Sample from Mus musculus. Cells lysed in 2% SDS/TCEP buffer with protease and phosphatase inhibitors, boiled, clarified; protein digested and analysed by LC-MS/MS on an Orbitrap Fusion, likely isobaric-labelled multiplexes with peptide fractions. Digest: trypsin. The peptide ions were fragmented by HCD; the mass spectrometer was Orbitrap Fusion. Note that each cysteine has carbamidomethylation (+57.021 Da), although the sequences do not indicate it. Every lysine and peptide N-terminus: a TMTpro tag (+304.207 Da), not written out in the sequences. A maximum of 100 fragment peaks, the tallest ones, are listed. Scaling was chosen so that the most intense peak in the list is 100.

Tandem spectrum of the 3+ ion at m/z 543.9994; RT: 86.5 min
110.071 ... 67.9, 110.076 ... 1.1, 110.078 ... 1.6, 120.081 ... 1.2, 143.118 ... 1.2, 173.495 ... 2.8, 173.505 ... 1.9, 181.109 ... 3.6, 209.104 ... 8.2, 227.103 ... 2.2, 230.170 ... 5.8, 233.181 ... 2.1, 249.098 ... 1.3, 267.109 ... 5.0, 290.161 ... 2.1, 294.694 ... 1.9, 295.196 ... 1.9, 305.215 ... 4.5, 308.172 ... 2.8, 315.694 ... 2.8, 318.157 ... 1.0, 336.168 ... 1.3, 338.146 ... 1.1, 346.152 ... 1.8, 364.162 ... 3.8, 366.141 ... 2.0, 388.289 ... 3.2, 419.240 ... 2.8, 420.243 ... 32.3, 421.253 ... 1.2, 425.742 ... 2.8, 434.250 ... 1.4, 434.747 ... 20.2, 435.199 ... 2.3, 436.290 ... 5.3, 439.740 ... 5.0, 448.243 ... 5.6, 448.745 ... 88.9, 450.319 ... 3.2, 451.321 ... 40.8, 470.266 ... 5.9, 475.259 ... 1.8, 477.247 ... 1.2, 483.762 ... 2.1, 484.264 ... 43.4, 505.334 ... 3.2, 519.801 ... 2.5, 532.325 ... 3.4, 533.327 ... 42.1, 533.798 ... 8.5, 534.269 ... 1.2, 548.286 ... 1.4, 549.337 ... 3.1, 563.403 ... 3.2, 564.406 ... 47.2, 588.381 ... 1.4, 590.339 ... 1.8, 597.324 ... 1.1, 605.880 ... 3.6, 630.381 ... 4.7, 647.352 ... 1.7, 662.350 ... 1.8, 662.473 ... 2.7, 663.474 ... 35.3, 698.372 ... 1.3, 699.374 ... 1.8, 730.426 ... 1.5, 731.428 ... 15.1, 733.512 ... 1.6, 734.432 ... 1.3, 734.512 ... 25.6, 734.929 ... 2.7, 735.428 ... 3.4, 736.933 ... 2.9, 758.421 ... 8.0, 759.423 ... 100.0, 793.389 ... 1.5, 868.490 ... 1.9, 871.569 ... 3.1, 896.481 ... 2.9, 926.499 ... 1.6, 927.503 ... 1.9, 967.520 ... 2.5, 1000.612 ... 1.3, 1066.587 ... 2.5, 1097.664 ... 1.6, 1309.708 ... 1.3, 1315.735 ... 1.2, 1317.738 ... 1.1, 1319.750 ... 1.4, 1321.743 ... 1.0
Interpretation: DLPEHAVLK - almost certain
Modifications: only the fixed ones; Calculated mass: 1628.9747 Da; Error: +1.0 ppm; Matched intensity: 83%; Backbone bonds with an ion: 8 of 8; Protein: Heterogeneous nuclear ribonucleoprotein U (Hnrnpu, Q8VEK3); Species: Mus musculus
Assigned peaks:
- b4, 759.42
- b5++, 448.75
- H immonium, 110.07
- y2, 564.41
- b6++, 484.26
- b2, 533.33
- y1, 451.32
- y3, 663.47
- b1, 420.24
- y4, 734.51
- a4, 731.43
- b7++, 533.80
- internal HA, 209.10
- y5++, 436.29
- b5-H2O++, 439.74
- internal EH, 267.11
- b3, 630.38
- cleaved tag, 305.22
- internal PEH, 364.16
- y8++, 605.88
- internal HA-CO, 181.11
- a2, 505.33
- y7++, 549.34
- y5, 871.57
- b5, 896.48
- internal HAV, 308.17
- b6, 967.52
- b7, 1066.59
- internal PEHA, 435.20
- internal PE, 227.10
- a5, 868.49
- b6-H2O++, 475.26
- internal PEH-H2O, 346.15
- b8++, 590.34
- internal PEHAVL, 647.35
- y7, 1097.66
- y6, 1000.61
- internal EH-H2O, 249.10
- internal PEHAV, 534.27
- internal LPEH, 477.25
- internal EHA, 338.15